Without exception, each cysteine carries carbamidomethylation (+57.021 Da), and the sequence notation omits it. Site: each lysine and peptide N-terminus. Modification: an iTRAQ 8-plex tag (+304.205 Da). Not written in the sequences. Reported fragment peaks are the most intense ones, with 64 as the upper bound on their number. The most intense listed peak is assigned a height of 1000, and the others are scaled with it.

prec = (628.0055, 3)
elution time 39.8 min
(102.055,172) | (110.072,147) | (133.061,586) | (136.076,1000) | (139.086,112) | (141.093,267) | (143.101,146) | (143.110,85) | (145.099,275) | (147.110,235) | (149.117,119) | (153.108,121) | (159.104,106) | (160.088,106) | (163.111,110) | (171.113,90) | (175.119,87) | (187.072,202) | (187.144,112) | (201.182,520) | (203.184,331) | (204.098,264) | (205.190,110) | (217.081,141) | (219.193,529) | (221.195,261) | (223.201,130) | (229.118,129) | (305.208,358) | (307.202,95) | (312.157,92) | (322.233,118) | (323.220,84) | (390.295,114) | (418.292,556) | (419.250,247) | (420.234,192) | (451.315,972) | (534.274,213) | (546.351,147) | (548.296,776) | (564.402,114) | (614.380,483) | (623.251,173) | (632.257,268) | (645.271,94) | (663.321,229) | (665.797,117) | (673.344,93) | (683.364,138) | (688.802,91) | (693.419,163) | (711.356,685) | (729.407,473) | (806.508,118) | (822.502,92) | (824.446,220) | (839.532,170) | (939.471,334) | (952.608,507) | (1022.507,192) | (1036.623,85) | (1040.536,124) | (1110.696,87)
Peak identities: Imm-Y 136.076, y1 451.315, b2 548.296, b3 711.356, y2 614.380, y3 729.407, b5 939.471, b1 419.250, b4 824.446, b6-H2O 1022.507, Imm-E 102.055, a3 683.364, b6 1040.536
Candidate peptides:
1) NEYIDTLDYK | very high
Chemical formula: C71[13C]14H132N18[15N]2O27 | Calculated monoisotopic mass: 1880.9981 Da | Mass error: -1.8 ppm | Source protein: Mediator complex subunit 16 C-terminal domain-containing protein (C7M84_022804, A0A423U5S6) | Residues: 141-150 | Species: Penaeus vannamei | Observed mass: 1880.995 Da | Peptide ends: one end was not made by the enzyme | Residues whose order the peaks leave open: none

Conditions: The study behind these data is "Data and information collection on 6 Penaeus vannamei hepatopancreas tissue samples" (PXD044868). Taxon: Penaeus vannamei. Recorded for this sample: material: hepatopancreas; treatment: white spot syndrome virus infection; time: 12 h post infection. Peptides were generated by digestion with trypsin. Instrument | Q Exactive HF.